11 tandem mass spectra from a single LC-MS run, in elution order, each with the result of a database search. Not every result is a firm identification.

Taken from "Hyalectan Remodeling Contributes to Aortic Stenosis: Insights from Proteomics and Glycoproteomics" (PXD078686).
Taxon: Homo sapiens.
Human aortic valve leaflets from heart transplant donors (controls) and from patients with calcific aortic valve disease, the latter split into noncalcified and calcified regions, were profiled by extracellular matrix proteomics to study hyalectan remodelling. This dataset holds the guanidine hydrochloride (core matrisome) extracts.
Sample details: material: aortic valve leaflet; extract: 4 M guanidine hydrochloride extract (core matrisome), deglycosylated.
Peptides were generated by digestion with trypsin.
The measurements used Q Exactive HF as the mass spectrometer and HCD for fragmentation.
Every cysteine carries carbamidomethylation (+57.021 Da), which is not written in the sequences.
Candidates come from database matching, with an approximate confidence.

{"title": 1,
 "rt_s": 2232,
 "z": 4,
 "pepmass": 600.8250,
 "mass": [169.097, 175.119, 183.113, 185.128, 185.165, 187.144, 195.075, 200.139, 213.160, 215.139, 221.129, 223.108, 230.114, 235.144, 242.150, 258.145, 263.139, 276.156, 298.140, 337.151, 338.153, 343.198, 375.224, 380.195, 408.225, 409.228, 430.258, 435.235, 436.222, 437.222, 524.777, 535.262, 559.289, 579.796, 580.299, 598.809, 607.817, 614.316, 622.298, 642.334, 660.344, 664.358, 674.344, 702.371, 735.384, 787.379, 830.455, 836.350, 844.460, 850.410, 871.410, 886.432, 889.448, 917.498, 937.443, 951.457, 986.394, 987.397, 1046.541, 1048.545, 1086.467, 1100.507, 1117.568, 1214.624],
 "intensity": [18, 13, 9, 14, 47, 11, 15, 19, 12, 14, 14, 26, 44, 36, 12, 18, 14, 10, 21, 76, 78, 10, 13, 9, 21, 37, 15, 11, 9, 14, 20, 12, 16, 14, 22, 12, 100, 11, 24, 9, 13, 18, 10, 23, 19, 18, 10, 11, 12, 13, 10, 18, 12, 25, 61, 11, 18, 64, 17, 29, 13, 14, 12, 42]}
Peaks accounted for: 230.114 (b2), 258.145 (y2-H2O), 276.156 (y2), 298.140 (internal-PAE), 343.198 (b3), 375.224 (y3), 559.289 (y10^2+), 598.809 (y11-H2O^2+), 607.817 (y11^2+), 614.316 (internal-PAESKT), 664.358 (y12^2+), 702.371 (y6), 830.455 (y7), 917.498 (y8), 1046.541 (y9), 1117.568 (y10), 1214.624 (y11)
What it could be:
- TQLAKN[+0.9840]ETLALPAESKTPEVEK picked at isotope +2 | moderate
- TQLAKNETLALPAESKTPEVEK picked at isotope +3 | very weak
The 1 Da shift has two readings: isotope or deamidation.
Species: Homo sapiens

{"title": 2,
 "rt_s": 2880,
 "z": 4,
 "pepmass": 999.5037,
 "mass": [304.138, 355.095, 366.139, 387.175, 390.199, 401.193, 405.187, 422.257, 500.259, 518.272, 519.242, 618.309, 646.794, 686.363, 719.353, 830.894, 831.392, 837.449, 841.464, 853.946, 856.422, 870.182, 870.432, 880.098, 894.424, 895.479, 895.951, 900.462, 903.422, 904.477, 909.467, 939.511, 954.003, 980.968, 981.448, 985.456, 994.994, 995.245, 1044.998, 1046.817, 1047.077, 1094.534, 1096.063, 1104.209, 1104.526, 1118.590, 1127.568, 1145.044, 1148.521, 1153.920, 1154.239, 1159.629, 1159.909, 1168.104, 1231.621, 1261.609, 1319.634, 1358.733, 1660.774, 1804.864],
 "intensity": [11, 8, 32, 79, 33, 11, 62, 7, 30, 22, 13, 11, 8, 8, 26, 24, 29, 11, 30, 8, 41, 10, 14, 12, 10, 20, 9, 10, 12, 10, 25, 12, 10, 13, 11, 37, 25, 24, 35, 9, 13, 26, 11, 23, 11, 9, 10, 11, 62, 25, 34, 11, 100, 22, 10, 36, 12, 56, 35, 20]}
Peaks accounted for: 390.199 (y4), 519.242 (y5), 618.309 (y6), 719.353 (y7), 830.894 (y15^2+), 831.392 (y15^2+ M+1), 856.422 (y8), 980.968 (y19^2+), 985.456 (y9), 1044.998 (y21^2+), 1094.534 (y22^2+), 1127.568 (y34^3+), 1145.044 (y23^2+), 1148.521 (y10), 1159.909 (y35^3+), 1261.609 (y11), 1660.774 (y15), 1804.864 (y17)
What it could be:
- SNVTLPAPRPPPQPGGHTVGAGVGSPSSQLYEHTVEGGEK picked at isotope +3 | moderate
- SN[+0.9840]VTLPAPRPPPQPGGHTVGAGVGSPSSQLYEHTVEGGEK picked at isotope +2 | very weak
The 1 Da shift has two readings: isotope or deamidation.
Species: Homo sapiens

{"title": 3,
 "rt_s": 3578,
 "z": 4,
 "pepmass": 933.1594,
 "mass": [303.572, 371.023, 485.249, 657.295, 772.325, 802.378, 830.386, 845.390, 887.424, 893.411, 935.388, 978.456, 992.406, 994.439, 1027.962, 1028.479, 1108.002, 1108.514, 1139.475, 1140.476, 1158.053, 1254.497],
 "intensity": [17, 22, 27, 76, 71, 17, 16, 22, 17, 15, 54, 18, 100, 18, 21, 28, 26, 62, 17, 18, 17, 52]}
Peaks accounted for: 485.249 (y3), 657.295 (y5), 772.325 (y6), 830.386 (b9), 893.411 (b20^2+), 935.388 (y7), 978.456 (b22^2+), 992.406 (y8), 1139.475 (y9), 1140.476 (y9 M+1), 1254.497 (y10)
What it could be:
- GPQGHQGPAGPP[+15.9949]GP[+15.9949]P[+15.9949]GPPGPP[+15.9949]GVSGGGYDFGYDGDFYR | very weak
- GPQGHQGPAGPP[+15.9949]GP[+15.9949]PGPP[+15.9949]GPP[+15.9949]GVSGGGYDFGYDGDFYR | very weak
- GPQGHQGPAGP[+15.9949]P[+15.9949]GPP[+15.9949]GPPGPP[+15.9949]GVSGGGYDFGYDGDFYR | very weak
- GPQGHQGPAGP[+15.9949]P[+15.9949]GPPGPP[+15.9949]GPP[+15.9949]GVSGGGYDFGYDGDFYR | very weak
Positional isomers that this scan does not fully resolve.

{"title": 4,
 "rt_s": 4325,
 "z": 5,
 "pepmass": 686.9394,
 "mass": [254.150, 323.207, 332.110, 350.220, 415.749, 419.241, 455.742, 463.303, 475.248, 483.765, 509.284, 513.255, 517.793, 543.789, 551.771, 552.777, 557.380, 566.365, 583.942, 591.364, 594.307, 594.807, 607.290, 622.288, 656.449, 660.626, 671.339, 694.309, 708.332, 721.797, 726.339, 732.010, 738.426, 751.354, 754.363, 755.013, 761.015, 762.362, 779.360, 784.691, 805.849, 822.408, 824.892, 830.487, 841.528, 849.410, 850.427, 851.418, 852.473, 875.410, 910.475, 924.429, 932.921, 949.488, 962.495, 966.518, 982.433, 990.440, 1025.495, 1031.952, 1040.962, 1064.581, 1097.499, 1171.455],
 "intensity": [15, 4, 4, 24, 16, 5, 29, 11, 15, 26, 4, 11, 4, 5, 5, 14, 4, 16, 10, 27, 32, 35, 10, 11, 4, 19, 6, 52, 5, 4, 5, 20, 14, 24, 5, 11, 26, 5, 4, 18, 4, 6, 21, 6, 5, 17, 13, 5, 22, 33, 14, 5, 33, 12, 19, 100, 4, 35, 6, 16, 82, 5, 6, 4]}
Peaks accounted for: 332.110 (internal-TDD), 350.220 (b3), 455.742 (y7^2+), 463.303 (b4), 475.248 (b8-NH3^2+), 483.765 (b8^2+), 513.255 (y8^2+), 591.364 (b5), 738.426 (b6), 852.473 (b7), 910.475 (y7), 949.488 (b8-NH3), 966.518 (b8), 1025.495 (y8)
What it could be:
- VIHLQFNNIASITDDTFCKANDTSYIRDR picked at isotope +3 | weak
- VIHLQFNNIASITDDTFCKAN[+0.9840]DTSYIRDR picked at isotope +2 | weak
The 1 Da shift has two readings: isotope or deamidation.
Species: Homo sapiens

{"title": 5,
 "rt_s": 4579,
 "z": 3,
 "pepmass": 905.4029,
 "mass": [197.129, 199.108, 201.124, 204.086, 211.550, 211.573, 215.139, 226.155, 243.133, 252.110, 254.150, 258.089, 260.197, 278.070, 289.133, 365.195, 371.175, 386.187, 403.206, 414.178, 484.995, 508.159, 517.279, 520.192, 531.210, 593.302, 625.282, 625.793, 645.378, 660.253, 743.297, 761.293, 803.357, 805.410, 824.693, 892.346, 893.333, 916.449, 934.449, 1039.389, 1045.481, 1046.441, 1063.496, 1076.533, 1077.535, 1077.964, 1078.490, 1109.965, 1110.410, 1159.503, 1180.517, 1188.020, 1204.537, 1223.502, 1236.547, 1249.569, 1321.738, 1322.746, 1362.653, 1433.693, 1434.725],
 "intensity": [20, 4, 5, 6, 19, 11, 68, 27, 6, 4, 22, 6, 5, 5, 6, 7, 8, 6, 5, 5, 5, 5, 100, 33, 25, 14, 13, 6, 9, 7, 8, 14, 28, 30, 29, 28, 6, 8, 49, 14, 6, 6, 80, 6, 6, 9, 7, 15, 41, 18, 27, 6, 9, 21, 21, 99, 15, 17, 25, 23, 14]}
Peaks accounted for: 215.139 (a2), 226.155 (internal-KP), 243.133 (b2), 258.089 (internal-PC), 260.197 (y2), 289.133 (internal-CK), 371.175 (internal-PCL), 386.187 (internal-CKP), 403.206 (y6^2+), 517.279 (y4), 625.282 (y9^2+), 645.378 (y5), 805.410 (y6), 934.449 (y7), 1045.481 (y8-H2O), 1063.496 (y8), 1249.569 (y9), 1362.653 (y10), 1433.693 (y11)
What it could be:
- ELP[+15.9949]GVCNETMMALWEECKPCLK picked at isotope +3 | weak
- ELPGVCN[+0.9840]ETM[+15.9949]MALWEECKPCLK picked at isotope +2 | very weak
- ELPGVCNETM[+15.9949]MALWEECKPCLK picked at isotope +3 | very weak
- ELPGVCNETMM[+15.9949]ALWEECKPCLK picked at isotope +3 | very weak
Species: Homo sapiens

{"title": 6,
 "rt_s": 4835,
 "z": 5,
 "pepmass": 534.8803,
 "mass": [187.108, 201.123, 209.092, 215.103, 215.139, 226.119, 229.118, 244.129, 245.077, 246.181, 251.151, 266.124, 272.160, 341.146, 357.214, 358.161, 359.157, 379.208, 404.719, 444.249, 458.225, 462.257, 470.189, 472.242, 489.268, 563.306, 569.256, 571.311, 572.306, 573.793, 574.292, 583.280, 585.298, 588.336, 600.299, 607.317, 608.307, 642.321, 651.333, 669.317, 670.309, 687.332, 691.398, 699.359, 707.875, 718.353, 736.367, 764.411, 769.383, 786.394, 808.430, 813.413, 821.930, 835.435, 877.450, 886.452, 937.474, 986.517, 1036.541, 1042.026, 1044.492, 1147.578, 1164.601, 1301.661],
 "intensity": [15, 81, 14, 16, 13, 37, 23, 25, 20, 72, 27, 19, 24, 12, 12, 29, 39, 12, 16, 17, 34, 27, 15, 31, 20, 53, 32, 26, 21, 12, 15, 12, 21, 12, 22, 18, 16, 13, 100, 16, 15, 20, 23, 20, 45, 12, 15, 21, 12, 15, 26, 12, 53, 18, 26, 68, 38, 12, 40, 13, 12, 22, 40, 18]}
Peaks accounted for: 187.108 (a2), 215.103 (b2), 246.181 (y2), 357.214 (y3-H2O), 358.161 (internal-LED), 359.157 (internal-DKD), 379.208 (internal-LHQ), 444.249 (y4-H2O), 458.225 (b4), 462.257 (y4), 472.242 (internal-DKDL), 563.306 (y5), 571.311 (b5), 691.398 (y6), 699.359 (b6), 736.367 (b19^3+), 769.383 (b7-NH3), 786.394 (b7), 1147.578 (b20^2+)
What it could be:
- VDKDLQSLEDILHQVEN[+0.9840]KTSEVK picked at isotope +2 | moderate
- VDKDLQSLEDILHQ[+0.9840]VENKTSEVK picked at isotope +2 | very weak
- VDKDLQSLEDILHQVENKTSEVK picked at isotope +3 | very weak
The 1 Da shift has two readings: isotope or deamidation.
Species: Homo sapiens

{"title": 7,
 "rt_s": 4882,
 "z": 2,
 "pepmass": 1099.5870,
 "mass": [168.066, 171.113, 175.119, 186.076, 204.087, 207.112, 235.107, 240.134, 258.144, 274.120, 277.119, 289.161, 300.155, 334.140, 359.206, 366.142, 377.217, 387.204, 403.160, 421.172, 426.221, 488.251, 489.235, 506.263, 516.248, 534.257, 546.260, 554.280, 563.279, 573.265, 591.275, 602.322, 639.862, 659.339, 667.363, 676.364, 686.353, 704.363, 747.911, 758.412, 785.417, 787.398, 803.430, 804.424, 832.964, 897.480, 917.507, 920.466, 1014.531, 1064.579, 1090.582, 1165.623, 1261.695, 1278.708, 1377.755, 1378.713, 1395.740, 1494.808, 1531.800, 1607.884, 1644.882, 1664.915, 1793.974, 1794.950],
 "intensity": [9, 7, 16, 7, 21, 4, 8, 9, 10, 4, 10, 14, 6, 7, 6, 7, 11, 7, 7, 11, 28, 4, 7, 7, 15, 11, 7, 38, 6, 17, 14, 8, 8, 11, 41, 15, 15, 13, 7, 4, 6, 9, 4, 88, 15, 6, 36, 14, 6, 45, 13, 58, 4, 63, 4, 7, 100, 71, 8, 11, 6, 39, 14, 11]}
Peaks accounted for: 171.113 (b2), 175.119 (y1), 207.112 (internal-SF-CO), 235.107 (internal-SF), 240.134 (b3-H2O), 258.144 (b3), 277.119 (internal-FE), 289.161 (y2), 300.155 (internal-EGL), 334.140 (internal-FEG), 387.204 (b4-H2O), 421.172 (internal-GSFE), 426.221 (y3), 506.263 (a5), 516.248 (b5-H2O), 534.257 (b5), 554.280 (y4), 563.279 (a6), 573.265 (b6-H2O), 591.275 (b6), 639.862 (y10^2+), 667.363 (y5), 676.364 (a7), 686.353 (b7-H2O), 704.363 (b7), 785.417 (b8-H2O), 787.398 (y6-NH3), 803.430 (b8), 804.424 (y6), 917.507 (y7), 1064.579 (y8), 1165.623 (y9), 1278.708 (y10)
What it could be:
- LGSFEGLVN[+0.9840]LTFIHLQHNR picked at isotope +2 | moderate
- LGSFEGLVNLTFIHLQHNR picked at isotope +3 | very weak
The 1 Da shift has two readings: isotope or deamidation.
Species: Homo sapiens

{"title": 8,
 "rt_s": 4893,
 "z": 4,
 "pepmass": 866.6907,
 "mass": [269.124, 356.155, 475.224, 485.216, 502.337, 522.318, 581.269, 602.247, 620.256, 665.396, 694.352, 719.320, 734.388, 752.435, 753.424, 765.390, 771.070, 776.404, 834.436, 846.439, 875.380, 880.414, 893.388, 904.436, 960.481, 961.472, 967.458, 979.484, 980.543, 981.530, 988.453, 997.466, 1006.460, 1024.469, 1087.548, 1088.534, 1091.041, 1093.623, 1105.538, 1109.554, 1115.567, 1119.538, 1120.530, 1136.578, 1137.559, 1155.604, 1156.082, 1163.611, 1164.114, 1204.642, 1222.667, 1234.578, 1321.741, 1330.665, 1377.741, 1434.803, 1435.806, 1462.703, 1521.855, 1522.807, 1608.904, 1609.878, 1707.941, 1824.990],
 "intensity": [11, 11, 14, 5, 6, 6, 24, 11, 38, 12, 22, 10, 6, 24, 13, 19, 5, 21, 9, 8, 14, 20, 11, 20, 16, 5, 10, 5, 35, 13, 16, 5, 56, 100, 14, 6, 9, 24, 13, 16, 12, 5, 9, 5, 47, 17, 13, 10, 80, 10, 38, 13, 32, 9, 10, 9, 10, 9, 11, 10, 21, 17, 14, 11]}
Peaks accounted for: 475.224 (b9-H2O^2+), 502.337 (y4), 581.269 (b5), 665.396 (y5), 694.352 (b6), 752.435 (y6), 765.390 (b7), 880.414 (b8), 967.458 (b9), 980.543 (y8), 1006.460 (b10-H2O), 1024.469 (b10), 1093.623 (y9), 1109.554 (a11), 1119.538 (b11-H2O), 1120.530 (b22^2+), 1137.559 (b11), 1204.642 (y10-H2O), 1222.667 (y10), 1321.741 (y11), 1434.803 (y12), 1435.806 (y12 M+1), 1521.855 (y13), 1608.904 (y14), 1707.941 (y15)
What it could be:
- LSHNELADSGIPGN[+0.9840]SFNVSSLVELDLSYNKLK picked at isotope +2 | very weak
- LSHNELADSGIPGNSFN[+0.9840]VSSLVELDLSYNKLK picked at isotope +2 | very weak
- LSHNELADSGIPGNSFNVSSLVELDLSYNKLK picked at isotope +3 | very weak
The 1 Da shift has two readings: isotope or deamidation.
Species: Homo sapiens

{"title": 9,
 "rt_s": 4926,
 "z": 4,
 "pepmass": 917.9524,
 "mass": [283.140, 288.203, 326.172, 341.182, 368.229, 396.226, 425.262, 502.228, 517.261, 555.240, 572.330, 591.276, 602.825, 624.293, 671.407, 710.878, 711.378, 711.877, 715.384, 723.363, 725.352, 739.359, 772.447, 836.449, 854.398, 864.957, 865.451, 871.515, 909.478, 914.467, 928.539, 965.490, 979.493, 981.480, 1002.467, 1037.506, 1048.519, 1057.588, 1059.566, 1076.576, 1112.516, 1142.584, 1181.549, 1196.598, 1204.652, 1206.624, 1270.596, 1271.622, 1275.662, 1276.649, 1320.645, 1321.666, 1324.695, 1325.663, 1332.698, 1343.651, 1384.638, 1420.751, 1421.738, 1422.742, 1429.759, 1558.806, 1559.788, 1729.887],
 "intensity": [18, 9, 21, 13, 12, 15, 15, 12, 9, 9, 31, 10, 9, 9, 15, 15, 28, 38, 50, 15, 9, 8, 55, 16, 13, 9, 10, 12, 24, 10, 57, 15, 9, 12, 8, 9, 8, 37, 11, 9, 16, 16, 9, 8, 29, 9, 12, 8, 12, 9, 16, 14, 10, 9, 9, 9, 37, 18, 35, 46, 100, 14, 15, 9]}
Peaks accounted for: 283.140 (internal-ANP), 288.203 (y2), 326.172 (internal-PLD), 396.226 (internal-ANPL), 425.262 (y3), 502.228 (internal-PGAFE), 555.240 (internal-PLDNN[+0.9840]), 572.330 (y4), 591.276 (b11-H2O^2+), 602.825 (y10^2+), 624.293 (b6), 671.407 (y5), 715.384 (y13^2+), 723.363 (b7), 772.447 (y6), 836.449 (b8), 864.957 (y16^2+), 871.515 (y7), 928.539 (y8), 965.490 (b9), 979.493 (y18^2+), 1048.519 (b10-CH4SO), 1057.588 (y9), 1112.516 (b10), 1181.549 (b11-H2O), 1204.652 (y10), 1270.596 (b12), 1320.645 (b13-CH4SO), 1332.698 (y12), 1384.638 (b13), 1429.759 (y13), 1558.806 (y14)
What it could be:
- GMNALHVLEM[+15.9949]SANPLDNN[+0.9840]GIEPGAFEGVTVFHIR picked at isotope +2 | moderate
- GMNALHVLEM[+15.9949]SANPLDN[+0.9840]NGIEPGAFEGVTVFHIR picked at isotope +2 | very weak
- GMNALHVLEM[+15.9949]SANPLDNNGIEPGAFEGVTVFHIR picked at isotope +3 | very weak
The 1 Da shift has two readings: isotope or deamidation.
Species: Homo sapiens

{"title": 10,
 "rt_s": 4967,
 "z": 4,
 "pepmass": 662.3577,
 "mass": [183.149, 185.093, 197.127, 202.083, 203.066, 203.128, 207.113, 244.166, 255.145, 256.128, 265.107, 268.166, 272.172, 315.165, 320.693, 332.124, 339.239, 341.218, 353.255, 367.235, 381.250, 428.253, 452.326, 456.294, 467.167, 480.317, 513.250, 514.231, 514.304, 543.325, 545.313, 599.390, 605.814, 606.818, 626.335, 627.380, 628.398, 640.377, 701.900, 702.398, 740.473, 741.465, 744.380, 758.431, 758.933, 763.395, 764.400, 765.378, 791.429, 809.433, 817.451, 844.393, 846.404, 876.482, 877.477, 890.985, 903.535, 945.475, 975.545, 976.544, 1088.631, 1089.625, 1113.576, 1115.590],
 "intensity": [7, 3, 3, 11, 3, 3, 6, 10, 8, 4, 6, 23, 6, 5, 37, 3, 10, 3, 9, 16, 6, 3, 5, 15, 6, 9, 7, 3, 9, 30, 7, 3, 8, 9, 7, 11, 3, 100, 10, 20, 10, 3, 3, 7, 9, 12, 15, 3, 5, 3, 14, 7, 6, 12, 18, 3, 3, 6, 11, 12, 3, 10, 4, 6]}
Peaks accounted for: 183.149 (a2), 185.093 (internal-PS), 197.127 (internal-VP), 255.145 (y2-NH3), 256.128 (internal-PSA), 268.166 (b3), 272.172 (y2), 320.693 (y6^2+), 353.255 (a4), 367.235 (internal-PGLV), 381.250 (b4), 452.326 (a5), 456.294 (y4), 480.317 (b5), 514.304 (internal-PGLVF), 543.325 (y5), 640.377 (y6), 740.473 (b7), 903.535 (b8)
What it could be:
- LPGLVFLYMEKN[+0.9840]QLEEVPSALPR picked at isotope +2 | moderate
- LPGLVFLYMEKNQ[+0.9840]LEEVPSALPR picked at isotope +2 | very weak
- LPGLVFLYMEKNQLEEVPSALPR picked at isotope +3 | very weak
The 1 Da shift has two readings: isotope or deamidation.
Species: Homo sapiens

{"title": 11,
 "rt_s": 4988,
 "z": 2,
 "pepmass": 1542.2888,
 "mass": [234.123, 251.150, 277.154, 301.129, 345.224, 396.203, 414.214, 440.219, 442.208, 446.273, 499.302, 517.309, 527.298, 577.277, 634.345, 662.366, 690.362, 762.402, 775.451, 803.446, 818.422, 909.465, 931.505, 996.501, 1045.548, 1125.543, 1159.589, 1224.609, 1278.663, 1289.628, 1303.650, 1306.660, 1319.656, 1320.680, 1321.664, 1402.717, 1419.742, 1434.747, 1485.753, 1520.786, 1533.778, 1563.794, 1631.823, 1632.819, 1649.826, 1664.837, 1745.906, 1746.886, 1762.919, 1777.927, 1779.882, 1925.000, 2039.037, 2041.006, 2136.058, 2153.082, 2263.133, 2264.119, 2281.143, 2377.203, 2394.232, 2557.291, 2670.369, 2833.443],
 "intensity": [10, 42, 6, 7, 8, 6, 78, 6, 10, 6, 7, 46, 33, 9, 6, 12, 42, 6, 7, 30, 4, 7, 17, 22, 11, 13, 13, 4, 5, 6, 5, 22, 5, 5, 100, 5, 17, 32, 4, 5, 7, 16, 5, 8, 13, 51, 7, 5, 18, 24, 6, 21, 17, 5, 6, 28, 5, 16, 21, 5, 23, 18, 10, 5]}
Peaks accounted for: 251.150 (b2), 277.154 (internal-YL), 301.129 (internal-HY), 345.224 (y3), 396.203 (b3-H2O), 414.214 (b3), 440.219 (internal-YLY), 446.273 (y4), 499.302 (y5-H2O), 517.309 (y5), 527.298 (b4), 577.277 (internal-HYLY), 662.366 (a5), 690.362 (b5), 775.451 (a6), 803.446 (b6), 931.505 (b7), 1045.548 (b8), 1159.589 (b9), 1278.663 (a10), 1289.628 (b10-NH3), 1306.660 (b10), 1319.656 (y12), 1402.717 (b11-NH3), 1419.742 (b11), 1520.786 (b12), 1631.823 (b13-H2O), 1632.819 (b13-NH3), 1649.826 (b13), 1745.906 (b14-NH3), 1762.919 (b14)
What it could be:
- IHYLYLQNNFITELPVESFQN[+0.9840]ATGLR picked at isotope +2 | strong
Species: Homo sapiens